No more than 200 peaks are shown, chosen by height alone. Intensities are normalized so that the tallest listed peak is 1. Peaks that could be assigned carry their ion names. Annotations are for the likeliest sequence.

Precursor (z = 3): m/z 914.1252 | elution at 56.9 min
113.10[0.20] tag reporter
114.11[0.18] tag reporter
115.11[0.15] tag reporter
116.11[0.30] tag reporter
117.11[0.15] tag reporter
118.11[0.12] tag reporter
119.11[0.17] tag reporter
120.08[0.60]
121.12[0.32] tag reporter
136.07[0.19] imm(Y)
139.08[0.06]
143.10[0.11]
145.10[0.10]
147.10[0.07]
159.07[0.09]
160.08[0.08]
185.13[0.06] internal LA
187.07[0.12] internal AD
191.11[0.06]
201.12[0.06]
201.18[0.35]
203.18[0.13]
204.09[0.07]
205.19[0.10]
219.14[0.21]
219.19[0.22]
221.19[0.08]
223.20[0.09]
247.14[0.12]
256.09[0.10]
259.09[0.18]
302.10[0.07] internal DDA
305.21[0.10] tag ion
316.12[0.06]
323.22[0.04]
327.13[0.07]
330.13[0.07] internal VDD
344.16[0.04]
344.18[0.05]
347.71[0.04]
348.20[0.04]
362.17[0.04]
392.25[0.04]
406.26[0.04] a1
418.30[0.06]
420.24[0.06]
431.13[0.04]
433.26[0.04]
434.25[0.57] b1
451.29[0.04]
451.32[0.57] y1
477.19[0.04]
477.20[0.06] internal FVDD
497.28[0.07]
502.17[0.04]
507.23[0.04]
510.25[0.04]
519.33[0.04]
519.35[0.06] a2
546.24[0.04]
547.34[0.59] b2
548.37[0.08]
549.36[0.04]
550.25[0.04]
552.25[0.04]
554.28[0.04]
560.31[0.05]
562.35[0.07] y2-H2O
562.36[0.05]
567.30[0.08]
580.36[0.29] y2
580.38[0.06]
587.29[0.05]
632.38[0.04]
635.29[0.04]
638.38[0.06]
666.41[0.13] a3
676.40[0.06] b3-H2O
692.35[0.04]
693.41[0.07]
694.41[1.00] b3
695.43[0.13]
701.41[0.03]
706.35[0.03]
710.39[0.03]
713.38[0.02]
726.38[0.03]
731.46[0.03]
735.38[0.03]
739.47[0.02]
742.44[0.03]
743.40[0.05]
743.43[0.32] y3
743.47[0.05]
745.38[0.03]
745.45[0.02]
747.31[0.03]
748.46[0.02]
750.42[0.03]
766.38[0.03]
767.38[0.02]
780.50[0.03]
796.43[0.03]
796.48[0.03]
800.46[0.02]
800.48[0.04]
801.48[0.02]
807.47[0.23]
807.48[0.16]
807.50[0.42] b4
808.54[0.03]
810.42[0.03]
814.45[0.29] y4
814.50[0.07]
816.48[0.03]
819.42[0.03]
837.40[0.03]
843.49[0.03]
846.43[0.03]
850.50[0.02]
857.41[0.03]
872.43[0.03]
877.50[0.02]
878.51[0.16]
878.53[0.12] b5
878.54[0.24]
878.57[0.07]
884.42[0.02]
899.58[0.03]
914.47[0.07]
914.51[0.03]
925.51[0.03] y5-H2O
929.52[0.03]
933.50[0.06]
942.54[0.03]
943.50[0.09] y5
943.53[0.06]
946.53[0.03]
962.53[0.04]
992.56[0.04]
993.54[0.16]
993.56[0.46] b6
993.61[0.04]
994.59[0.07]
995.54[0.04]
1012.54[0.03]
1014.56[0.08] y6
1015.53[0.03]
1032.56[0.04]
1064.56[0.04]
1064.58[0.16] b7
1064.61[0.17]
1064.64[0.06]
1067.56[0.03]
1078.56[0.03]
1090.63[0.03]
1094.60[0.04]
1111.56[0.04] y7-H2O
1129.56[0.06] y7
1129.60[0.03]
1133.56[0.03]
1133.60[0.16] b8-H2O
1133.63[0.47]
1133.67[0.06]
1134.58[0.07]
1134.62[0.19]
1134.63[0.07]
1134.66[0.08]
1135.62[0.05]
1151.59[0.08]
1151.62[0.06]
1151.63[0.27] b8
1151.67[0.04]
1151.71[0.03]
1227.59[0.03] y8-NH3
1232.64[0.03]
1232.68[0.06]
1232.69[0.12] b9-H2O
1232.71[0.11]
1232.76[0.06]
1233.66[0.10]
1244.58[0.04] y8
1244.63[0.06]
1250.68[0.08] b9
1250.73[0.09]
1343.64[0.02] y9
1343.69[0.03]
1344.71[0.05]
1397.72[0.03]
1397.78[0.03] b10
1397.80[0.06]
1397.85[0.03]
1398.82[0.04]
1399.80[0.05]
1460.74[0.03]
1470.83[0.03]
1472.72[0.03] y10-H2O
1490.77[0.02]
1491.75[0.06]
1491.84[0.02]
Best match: [iTRAQ8plex]-ELFLADASVFVDDAEAYEK[iTRAQ8plex] [0.99]
Mods: an iTRAQ 8-plex tag on the N-terminus and an iTRAQ 8-plex tag on K19 | Chemical formula: C111[13C]14H190N26[15N]2O40 | Theoretical neutral mass: 2739.4105 Da | Share of listed intensity explained: 45% | Protein match: C3H1-type domain-containing protein (Ahy_A06g025934, A0A444YNC3) | Residues: 273-291 | Protein's organism: Arachis hypogaea | Precursor neutral mass: 2739.354 Da | Residues whose order the peaks leave open: none

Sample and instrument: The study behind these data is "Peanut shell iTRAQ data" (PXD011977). Sample: Arachis hypogaea. The sample: run type: fraction series; material: shell; extract: high-pH reversed-phase peptide fraction; itraq channels: mixed treatment conditions. The proteins underwent trypsin digestion. Source instrument: TripleTOF 5600.